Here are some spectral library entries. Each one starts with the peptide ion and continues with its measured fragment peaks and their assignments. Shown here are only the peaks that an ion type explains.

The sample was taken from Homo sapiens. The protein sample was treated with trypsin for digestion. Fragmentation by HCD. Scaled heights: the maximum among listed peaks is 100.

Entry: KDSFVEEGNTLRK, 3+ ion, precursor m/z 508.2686
102.0557=71% immonium E
120.0812=36% immonium F
129.1026=100% y(1)-18
130.0865=15% y(1)-17
147.1129=27% y(1)
244.1296=18% b(2)
344.7097=23% y(6)^2
409.2310=24% y(7)^2
416.2993=16% y(3)
478.2303=22% b(4)
502.5936=45% precursor-17^3
517.3469=21% y(4)
577.2998=24% b(5)
631.3907=17% y(5)
688.4140=46% y(6)
697.8510=29% y(12)^2
706.3384=20% b(6)
817.4577=28% y(7)
946.4947=23% y(8)
Est. probability: 99%